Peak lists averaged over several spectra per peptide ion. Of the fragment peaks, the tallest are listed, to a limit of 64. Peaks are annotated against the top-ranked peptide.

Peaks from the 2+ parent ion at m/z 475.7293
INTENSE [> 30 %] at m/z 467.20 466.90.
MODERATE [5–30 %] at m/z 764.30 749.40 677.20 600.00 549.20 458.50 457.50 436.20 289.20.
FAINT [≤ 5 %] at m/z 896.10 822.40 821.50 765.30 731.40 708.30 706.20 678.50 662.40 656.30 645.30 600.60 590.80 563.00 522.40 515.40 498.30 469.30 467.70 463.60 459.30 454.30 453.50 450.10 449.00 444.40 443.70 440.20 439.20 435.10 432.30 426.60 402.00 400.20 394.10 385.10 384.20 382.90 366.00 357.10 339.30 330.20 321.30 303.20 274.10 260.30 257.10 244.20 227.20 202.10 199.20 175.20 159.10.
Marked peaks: 175.20: y1, 274.10: b2, 289.20: y2, 384.20: b3-H2O, 385.10: b3-NH3, 436.20: y3, 466.90: parent-H2O^2+, 549.20: y4, 662.40: b5, 677.20: y5, 764.30: y6
Peptide candidates:
- WSQLM(ox)NR (prob. 99%)
Matched intensity: 37%

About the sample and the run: Origin (species): Schizosaccharomyces pombe. The experiment used CID for fragmentation. Fragment m/z values are accurate only to about 0.5.